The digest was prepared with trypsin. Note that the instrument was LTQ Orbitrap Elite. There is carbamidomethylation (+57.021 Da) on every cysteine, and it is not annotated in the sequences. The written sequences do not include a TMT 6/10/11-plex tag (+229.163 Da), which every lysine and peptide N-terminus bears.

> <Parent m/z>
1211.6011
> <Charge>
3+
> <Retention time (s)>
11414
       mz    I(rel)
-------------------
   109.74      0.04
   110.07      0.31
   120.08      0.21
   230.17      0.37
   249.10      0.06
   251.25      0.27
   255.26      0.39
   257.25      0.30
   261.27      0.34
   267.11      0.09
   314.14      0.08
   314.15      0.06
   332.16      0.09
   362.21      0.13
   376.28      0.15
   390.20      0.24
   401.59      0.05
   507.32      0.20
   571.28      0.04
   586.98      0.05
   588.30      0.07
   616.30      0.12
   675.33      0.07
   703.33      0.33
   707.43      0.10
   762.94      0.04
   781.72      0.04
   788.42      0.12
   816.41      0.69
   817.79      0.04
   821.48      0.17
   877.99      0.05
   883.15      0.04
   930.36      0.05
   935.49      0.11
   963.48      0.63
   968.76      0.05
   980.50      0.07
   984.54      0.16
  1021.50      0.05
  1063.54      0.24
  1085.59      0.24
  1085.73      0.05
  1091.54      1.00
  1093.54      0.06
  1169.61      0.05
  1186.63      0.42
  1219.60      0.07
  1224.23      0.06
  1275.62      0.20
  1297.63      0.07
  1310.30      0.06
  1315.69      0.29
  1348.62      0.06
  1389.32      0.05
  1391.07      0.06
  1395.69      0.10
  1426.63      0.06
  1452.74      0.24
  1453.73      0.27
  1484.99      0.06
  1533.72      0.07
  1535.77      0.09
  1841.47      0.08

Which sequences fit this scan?
CPESLFQPSFLGMESAGIHETTYNSIMK
Match probability: 0.99

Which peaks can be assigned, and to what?
110.07 = imm(H) | 120.08 = imm(F) | 230.17 = whole tag | 249.10 = HE-H2O internal | 267.11 = HE internal | 314.14 = PES internal | 314.15 = PSF-H2O internal | 332.16 = PSF internal | 362.21 = a1 | 376.28 = y1 | 390.20 = b1 | 507.32 = y2 | 588.30 = a3 | 616.30 = b3 | 675.33 = a4 | 703.33 = b4 | 707.43 = y4 | 788.42 = a5 | 816.41 = b5 | 821.48 = y5 | 935.49 = a6 | 963.48 = b6 | 984.54 = y6 | 1063.54 = a7 | 1085.59 = y7 | 1091.54 = b7 | 1169.61 = y8-NH3 | 1186.63 = y8 | 1275.62 = b9 | 1315.69 = y9 | 1452.74 = y10 | 1535.77 = b11

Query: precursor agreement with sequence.
Calculation gives m/z 1211.5995, hence an error of +1.3 ppm.

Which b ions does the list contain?
b1, b3, b4, b5, b6, b7, b9 and b11.

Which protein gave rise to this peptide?
Actin (Q9Y0D6), residues 258 to 285 (shared; other genes: 1).

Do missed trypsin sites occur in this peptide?
Count: 0.